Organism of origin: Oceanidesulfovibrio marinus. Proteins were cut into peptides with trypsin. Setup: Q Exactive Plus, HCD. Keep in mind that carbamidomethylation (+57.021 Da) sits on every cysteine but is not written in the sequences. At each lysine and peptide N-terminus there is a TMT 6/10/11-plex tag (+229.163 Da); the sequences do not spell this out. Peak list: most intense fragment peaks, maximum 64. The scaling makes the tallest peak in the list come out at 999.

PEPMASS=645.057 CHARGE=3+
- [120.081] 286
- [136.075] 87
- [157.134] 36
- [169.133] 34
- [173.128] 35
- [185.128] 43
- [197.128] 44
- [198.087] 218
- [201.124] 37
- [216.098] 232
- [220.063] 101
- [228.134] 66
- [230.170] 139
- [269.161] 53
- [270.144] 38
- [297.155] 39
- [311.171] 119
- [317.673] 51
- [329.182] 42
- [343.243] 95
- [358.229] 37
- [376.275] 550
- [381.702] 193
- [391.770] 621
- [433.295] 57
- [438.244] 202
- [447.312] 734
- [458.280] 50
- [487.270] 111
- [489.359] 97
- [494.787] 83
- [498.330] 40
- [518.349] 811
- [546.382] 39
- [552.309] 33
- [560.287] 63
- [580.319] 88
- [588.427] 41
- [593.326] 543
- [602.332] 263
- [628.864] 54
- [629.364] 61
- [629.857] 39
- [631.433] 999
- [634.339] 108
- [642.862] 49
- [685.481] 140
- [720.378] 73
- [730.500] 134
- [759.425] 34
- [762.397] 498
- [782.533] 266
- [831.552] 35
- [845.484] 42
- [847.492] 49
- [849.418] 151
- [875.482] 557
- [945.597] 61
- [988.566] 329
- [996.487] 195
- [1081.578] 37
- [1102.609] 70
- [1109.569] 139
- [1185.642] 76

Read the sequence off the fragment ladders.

The uncharged mass of the precursor at m/z 645.057 (3+) is 1932.149 Da.

y ladder as read from the C-terminus, with water plus a proton (19.018) as the base:
y1 376.275: +357.257 = K(+229.16)
y2 447.312: +71.037 = A
y3 518.349: +71.037 = A
y4 631.433: +113.084 = L/I
y5 730.500: +99.067 = V
y6 831.552: +101.052 = T
y7 945.597: +114.045 = N
Spacing between the final y ion and MH+: 987.56 = unidentified residues

The b ladder begins at 1.007 (a proton) and is read from the N-terminus:
b1 358.229: +357.222 = Q with the terminal +229.16
b2 487.270: +129.041 = E
b3 634.339: +147.069 = F
b4 762.397: +128.058 = Q
b5 875.482: +113.085 = L/I
b6 988.566: +113.084 = L/I
b7 1102.609: +114.043 = N

The peptide that matches is QEFQLLNTVLAAK, with a calculated mass of 1932.145 Da. The mass differences alone cannot distinguish L from I.

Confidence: firm
What each peak is: y1 (376.275), y2 (447.312), y3 (518.349), y4 (631.433), y5 (730.500), y6 (831.552), y7 (945.597), b1 (358.229), b2 (487.270), b3 (634.339), b4 (762.397), b5 (875.482), b6 (988.566), b7 (1102.609), b8-H2O (1185.642), a5 (847.492), int LA-CO (157.134), int TV-CO (173.128), int LA (185.128), int NT-H2O (198.087), int TV (201.124), int NT (216.098), int LN (228.134), int LNT-H2O (311.171), int LNT (329.182), immonium F (120.081), cleaved tag (230.170)